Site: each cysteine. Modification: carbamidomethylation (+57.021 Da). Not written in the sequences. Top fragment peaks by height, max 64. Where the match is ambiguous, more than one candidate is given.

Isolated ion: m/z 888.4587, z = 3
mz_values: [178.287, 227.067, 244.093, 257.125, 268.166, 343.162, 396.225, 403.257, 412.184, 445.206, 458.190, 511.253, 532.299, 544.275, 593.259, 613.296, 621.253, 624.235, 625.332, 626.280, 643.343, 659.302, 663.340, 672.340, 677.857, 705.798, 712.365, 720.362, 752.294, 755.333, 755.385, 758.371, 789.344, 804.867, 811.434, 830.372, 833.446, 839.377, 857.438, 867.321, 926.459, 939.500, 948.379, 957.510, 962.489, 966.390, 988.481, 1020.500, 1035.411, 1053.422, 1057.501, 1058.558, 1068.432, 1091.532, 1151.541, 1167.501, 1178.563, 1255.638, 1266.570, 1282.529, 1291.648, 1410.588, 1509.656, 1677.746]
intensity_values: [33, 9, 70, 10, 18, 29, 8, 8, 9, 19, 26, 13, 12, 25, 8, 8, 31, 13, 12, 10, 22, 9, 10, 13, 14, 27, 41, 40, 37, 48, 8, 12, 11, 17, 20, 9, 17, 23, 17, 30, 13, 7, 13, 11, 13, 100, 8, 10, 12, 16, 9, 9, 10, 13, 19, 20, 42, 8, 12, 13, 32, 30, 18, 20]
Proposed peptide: AMLQDIATLTGGTVISEEIGMELE(me)K
Posterior probability: 85%
Mods: methylation on E24
Formula: C114H195N27O41S2
Monoisotopic mass: 2662.3445 Da
Mass error: +3.7 ppm
Intensity explained: 19%
Organism: Escherichia coli
Observed mass: 2662.354 Da
Fragment assignments: 403.26 y3; 532.30 y4; 663.34 y5; 672.34 b6; 720.36 y6; 833.45 y7; 939.50 b9-H2O; 957.51 b9; 962.49 y8; 1058.56 b10; 1091.53 y9; 1178.56 y10; 1255.64 b13-H2O; 1291.65 y11

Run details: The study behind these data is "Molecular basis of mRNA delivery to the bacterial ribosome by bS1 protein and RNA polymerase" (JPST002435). Derived from Escherichia coli. Experimental condition: fraction: peptide SEC fraction 6. Digestion enzyme: trypsin. MS/MS on Orbitrap Fusion Lumos, fragmentation by HCD.